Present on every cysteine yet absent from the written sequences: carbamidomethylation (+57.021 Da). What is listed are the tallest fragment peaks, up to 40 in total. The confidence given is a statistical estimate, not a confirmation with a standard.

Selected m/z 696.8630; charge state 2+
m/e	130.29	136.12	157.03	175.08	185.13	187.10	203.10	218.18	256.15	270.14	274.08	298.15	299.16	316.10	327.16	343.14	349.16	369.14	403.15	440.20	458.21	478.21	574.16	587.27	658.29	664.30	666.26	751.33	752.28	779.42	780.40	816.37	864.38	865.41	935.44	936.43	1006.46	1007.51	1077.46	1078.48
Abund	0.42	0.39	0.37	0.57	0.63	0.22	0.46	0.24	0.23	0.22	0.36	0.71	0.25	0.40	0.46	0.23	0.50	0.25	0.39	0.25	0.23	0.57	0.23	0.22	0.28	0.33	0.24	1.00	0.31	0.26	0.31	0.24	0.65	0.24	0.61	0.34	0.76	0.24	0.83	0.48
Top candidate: TTIAAAISWEMAK [firm, 99%]
Molecular formula: C62H101N15O19S
Mass error: -0.3 ppm
Cleavages seen: 10 of 12
Taxon: Trichodesmium erythraeum
Neutral mass: 1391.711 Da
Stretches of unproven order: A12-K13
Annotated peaks: a2+ at 175.08 | b2-H2O+ at 185.13 | b2+ at 203.10 | y2+ at 218.18 | b3-H2O+ at 298.15 | b3+ at 316.10 | y3+ at 349.16 | b4-H2O+ at 369.14 | b5-H2O+ at 440.20 | b5+ at 458.21 | y4+ at 478.21 | y5+ at 664.30 | y6+ at 751.33 | y6+ isotope at 752.28 | y7+ at 864.38 | y7+ isotope at 865.41 | y8+ at 935.44 | y8+ isotope at 936.43 | y9+ at 1006.46 | y9+ isotope at 1007.51 | y10+ at 1077.46 | y10+ isotope at 1078.48

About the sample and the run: Organism: Trichodesmium erythraeum IMS101. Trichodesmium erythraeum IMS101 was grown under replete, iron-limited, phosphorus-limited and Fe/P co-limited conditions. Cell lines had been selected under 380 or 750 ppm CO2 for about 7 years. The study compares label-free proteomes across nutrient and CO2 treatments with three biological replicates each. Conditions of this sample: strain: IMS101. The proteins underwent trypsin digestion. Instrument of acquisition: Orbitrap Fusion. Fragment m/z values are accurate only to about 0.5.